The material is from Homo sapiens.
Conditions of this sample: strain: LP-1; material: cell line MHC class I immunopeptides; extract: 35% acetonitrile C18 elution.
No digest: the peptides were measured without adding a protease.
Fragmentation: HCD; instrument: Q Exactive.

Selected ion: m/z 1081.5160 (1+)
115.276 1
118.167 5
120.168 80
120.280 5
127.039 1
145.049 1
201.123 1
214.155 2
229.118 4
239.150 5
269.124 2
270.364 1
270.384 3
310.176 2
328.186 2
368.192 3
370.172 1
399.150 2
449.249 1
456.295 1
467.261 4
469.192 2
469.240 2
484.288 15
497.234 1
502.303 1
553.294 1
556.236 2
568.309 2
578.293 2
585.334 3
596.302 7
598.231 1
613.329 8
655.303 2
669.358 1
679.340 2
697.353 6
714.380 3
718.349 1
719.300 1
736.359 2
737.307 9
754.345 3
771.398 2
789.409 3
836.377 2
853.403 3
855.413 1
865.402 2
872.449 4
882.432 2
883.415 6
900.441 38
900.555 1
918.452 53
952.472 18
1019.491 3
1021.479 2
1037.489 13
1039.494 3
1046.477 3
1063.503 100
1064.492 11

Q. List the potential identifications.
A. EVVRETGEY
Confidence in the match: confident, 99%

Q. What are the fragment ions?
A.
m/z 469.192: y4
m/z 598.231: y5
m/z 853.403: y7
m/z 952.472: y8
m/z 229.118: b2
m/z 328.186: b3
m/z 484.288: b4
m/z 613.329: b5
m/z 714.380: b6
m/z 771.398: b7
m/z 900.441: b8
m/z 737.307: y6-NH3
m/z 836.377: y7-NH3
m/z 467.261: b4-NH3
m/z 596.302: b5-NH3
m/z 697.353: b6-NH3
m/z 882.432: b8-H2O
m/z 883.415: b8-NH3
m/z 201.123: a2
m/z 456.295: a4
m/z 585.334: a5
m/z 872.449: a8
m/z 1063.503: precursor-H2O
m/z 1064.492: precursor-NH3

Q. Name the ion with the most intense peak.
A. m/z 1063.503 is identified as precursor-H2O, representing the whole peptide after loss of water.

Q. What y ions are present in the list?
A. y4, y5, y7 and y8.

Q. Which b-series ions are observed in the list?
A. b2, b3, b4, b5, b6, b7 and b8.